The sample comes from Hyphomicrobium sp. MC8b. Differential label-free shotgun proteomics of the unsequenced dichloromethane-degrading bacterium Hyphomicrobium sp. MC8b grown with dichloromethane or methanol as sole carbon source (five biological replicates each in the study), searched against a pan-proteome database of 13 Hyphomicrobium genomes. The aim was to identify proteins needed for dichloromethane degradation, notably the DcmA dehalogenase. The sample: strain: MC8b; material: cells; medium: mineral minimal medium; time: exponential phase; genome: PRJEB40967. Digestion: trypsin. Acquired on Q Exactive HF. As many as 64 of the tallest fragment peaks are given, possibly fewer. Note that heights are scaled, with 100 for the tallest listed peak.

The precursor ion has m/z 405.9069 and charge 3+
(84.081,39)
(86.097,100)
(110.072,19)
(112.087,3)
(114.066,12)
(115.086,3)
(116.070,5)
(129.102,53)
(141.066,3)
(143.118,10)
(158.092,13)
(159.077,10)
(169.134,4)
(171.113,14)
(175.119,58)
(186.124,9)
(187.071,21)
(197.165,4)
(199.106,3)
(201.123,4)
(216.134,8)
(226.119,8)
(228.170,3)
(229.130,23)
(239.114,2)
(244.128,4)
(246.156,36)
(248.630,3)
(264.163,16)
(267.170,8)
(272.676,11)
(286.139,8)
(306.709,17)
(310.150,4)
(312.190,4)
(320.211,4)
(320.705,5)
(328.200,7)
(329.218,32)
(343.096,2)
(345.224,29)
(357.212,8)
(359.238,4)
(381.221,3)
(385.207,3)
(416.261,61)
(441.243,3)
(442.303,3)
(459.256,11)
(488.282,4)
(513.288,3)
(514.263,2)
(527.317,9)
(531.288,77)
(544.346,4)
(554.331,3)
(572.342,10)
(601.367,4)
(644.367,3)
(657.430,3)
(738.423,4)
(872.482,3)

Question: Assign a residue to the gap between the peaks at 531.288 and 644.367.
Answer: The match is leucine or isoleucine (L/I): gap 113.079, residue mass 113.084.

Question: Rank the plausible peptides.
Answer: SKKDLIDAVAR - confident

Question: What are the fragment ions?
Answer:
84.081 → immonium K-17
86.097 → immonium L/I
112.087 → immonium R-17
143.118 → int(AV-28)
158.092 → y1-17
159.077 → int(DA-28)
171.113 → int(AV)
175.119 → y1
187.071 → int(DA)
199.106 → b2-17
216.134 → b2
229.130 → y2-17
244.128 → int(KD)
246.156 → y2
286.139 → int(DAV)
328.200 → y3-17
345.224 → y3
357.212 → int(KDL)
416.261 → y4
441.243 → b4-18
459.256 → b4
514.263 → y5-17
531.288 → y5
544.346 → a5
554.331 → b5-18
572.342 → b5
644.367 → y6
872.482 → y8

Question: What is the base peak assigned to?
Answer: The signal at m/z 86.097 is annotated immonium L/I: the immonium ion of leucine or isoleucine.

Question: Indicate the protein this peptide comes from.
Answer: Bacterial nucleoid protein Hbs (SAMN04488557_2084, A0A1I7NGC2, Hyphomicrobium facile), residues 2 to 12 (shared; other genes: 1).

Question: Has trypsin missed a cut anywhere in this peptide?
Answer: The count is 2, after K2 and K3.